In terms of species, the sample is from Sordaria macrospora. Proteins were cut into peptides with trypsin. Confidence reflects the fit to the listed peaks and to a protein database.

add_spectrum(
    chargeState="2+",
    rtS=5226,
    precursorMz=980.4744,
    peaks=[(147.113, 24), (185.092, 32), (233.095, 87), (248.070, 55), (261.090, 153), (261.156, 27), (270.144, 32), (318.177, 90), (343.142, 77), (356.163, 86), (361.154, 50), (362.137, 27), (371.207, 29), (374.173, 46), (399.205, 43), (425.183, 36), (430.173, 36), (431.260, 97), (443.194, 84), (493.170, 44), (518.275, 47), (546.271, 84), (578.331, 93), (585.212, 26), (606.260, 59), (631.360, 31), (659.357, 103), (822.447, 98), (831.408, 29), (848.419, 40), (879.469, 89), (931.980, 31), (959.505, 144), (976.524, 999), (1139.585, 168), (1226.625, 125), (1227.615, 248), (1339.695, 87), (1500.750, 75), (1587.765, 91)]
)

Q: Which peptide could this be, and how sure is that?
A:
1. EMLSC(cam)LSYPGPFFLGNK	0.99

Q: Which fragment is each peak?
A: y(9) 976.524; y(10) 1139.585; b(2) 261.090; y(9)-NH3 959.505; y(11) 1226.625; internal PGPFFL 659.357; y(7) 822.447; y(4) 431.260; y(5) 578.331; y(3) 318.177; y(8) 879.469; y(12) 1339.695; a(2) 233.095; b(3)-H2O 356.163; b(4)-H2O 443.194; internal PGPFF 546.271; internal LSC(cam)-H2O 343.142; internal SC(cam) 248.070; internal LSC(cam) 361.154; b(3) 374.173; internal PGPF 399.205; y(2) 261.156; y(1) 147.113